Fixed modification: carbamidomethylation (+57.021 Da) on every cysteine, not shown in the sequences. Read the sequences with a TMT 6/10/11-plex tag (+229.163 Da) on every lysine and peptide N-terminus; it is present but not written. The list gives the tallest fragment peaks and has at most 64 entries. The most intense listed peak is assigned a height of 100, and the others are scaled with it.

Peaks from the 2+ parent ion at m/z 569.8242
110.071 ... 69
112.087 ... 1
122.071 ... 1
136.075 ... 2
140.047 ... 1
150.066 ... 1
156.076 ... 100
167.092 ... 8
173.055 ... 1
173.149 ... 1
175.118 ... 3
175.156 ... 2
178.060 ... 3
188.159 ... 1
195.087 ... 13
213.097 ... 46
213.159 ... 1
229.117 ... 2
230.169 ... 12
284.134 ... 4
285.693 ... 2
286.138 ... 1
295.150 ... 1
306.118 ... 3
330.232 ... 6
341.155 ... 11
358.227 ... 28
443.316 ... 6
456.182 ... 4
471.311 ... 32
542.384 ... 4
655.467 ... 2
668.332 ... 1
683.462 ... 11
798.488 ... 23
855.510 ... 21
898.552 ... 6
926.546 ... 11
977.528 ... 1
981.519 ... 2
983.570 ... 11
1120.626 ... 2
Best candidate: QIVIDGAGH (prob. 0.99)
PTMs: only the fixed ones
Formula: C47[13C]4H84N13[15N]O15
Error: -0.6 ppm
Bonds covered: 7 of 8
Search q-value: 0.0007
Precursor neutral mass: 1137.634 Da
Peptide ends: one end was not made by the enzyme
Order not shown by the fragments: V3-I4
Peak identities: [(156.076, "y(1)"), (110.071, "Imm-H"), (213.097, "y(2)"), (471.311, "b(2)"), (358.227, "b(1)"), (798.488, "b(5)"), (855.510, "b(6)"), (195.087, "y(2)-H2O"), (230.169, "intact tag"), (926.546, "b(7)"), (983.570, "b(8)"), (683.462, "b(4)"), (341.155, "y(4)"), (898.552, "a(7)"), (330.232, "a(1)"), (443.316, "a(2)"), (284.134, "y(3)"), (456.182, "y(5)"), (542.384, "a(3)"), (229.117, "int(ID)"), (655.467, "a(4)"), (286.138, "int(IDG)"), (213.159, "int(IV)"), (173.055, "int(DG)"), (668.332, "y(7)")]

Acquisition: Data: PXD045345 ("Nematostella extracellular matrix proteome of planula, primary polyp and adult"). The sample was prepared from Nematostella vectensis. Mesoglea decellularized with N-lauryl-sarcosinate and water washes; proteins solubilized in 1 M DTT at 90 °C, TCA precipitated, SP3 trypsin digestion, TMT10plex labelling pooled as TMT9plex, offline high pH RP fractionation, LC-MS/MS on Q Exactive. Proteins were cut into peptides with trypsin. MS/MS acquired on Q Exactive.